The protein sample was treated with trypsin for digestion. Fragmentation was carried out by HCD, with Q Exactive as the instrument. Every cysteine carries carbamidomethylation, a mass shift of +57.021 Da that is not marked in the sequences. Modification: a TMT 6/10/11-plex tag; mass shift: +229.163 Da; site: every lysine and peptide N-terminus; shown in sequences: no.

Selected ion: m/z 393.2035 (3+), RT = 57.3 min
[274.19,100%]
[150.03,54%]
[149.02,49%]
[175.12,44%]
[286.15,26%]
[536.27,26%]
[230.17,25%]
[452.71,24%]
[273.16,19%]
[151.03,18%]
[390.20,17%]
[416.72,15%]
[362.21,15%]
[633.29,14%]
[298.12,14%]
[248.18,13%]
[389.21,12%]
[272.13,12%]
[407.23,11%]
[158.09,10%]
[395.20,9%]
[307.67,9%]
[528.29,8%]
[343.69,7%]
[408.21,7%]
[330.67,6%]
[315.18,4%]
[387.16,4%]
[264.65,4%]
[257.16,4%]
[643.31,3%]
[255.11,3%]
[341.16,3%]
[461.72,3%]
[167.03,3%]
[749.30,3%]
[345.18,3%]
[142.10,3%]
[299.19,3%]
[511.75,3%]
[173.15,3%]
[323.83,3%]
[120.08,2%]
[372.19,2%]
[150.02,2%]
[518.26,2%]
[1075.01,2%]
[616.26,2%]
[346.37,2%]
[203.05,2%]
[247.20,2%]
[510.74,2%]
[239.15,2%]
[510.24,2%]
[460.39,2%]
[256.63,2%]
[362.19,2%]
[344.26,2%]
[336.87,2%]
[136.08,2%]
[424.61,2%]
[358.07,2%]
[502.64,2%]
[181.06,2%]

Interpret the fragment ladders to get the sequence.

Since the precursor at m/z 393.2035 has charge 3+, its neutral mass is 1176.589 Da.

We read the y series from the C-terminus, starting from water plus a proton (19.018):
y1 175.12: +156.10 = R
y2 274.19: +99.07 = V
y3 389.21: +115.02 = D
What remains between the final y ion and the whole peptide (MH+)? 788.39 = a gap that this step does not resolve

From the N-terminus, the b series, with one proton (1.007) as its origin:
b1 390.20: +389.19 = C(+57.02) with the terminal +229.16
b2 518.26: +128.06 = Q
b3 633.29: +115.03 = perhaps D

The complement of y 389.21 lies 156.10 from b 633.29: R

Sequence with mass gaps: CQ{115.03}RDVR.

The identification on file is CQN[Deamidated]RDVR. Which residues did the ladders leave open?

N[Deamidated] weighs 115.027, for the gap of 115.03.
Calculated mass 1176.587 Da; observed 1176.589 Da.

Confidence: very high
Identified fragments:
158.09,y1-NH3
175.12,y1
230.17,intact tag
257.16,y2-NH3
264.65,y4-NH3++
272.13,internal N[Deamidated]R
273.16,y4++
274.19,y2
330.67,y5++
362.21,a1
372.19,y3-NH3
387.16,internal N[Deamidated]RD
389.21,y3
390.20,b1
395.20,b4++
452.71,b5++
518.26,b2
528.29,y4-NH3
616.26,b3-NH3
633.29,b3
643.31,y5-NH3